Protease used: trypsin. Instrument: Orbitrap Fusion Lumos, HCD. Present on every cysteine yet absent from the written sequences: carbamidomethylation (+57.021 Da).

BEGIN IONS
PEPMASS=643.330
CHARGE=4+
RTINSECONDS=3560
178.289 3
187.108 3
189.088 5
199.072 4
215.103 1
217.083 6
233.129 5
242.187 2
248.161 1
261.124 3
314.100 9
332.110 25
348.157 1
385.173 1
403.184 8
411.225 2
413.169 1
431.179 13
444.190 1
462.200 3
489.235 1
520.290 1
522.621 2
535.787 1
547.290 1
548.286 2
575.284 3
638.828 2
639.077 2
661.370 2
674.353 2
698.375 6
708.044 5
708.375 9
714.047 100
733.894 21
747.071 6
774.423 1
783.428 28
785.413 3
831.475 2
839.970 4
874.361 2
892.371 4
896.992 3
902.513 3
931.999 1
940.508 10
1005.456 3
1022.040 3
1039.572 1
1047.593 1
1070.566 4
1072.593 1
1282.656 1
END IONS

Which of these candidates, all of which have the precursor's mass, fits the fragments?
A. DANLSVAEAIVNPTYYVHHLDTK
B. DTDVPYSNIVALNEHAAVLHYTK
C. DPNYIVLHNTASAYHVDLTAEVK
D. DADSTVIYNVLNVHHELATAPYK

B, DTDVPYSNIVALNEHAAVLHYTK. Matches (b and y ions) = 2 for A, 26 for B, 0 for C and 0 for D.

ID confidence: confident, 99%
Assignments:
714.05: y19+++
783.43: y14++
332.11: b3
733.89: y13++
431.18: b4
940.51: y17++
314.10: b3-H2O
403.18: a4
217.08: b2
747.07: y20+++
698.38: y12++
233.13: int. PY-CO
189.09: a2
839.97: y15++
199.07: b2-H2O
892.37: b8
1070.57: y19++
187.11: int. DV-CO
575.28: int. PYSNI
896.99: y16++
1022.04: y18++
261.12: int. PY
462.20: int. PYSN
785.41: y21+++
1005.46: b9
902.51: y8
638.83: precursor-H2O++++
522.62: y14+++
674.35: int. PYSNIV
661.37: y5
639.08: precursor-NH3++++
874.36: b8-H2O
411.23: y3
831.48: y7
548.29: y4
248.16: y2
1039.57: y9
1282.66: y11
413.17: b4-H2O
348.16: int. PYS
215.10: int. DV
932.00: y17-NH3++
520.29: y9++
774.42: y14-H2O++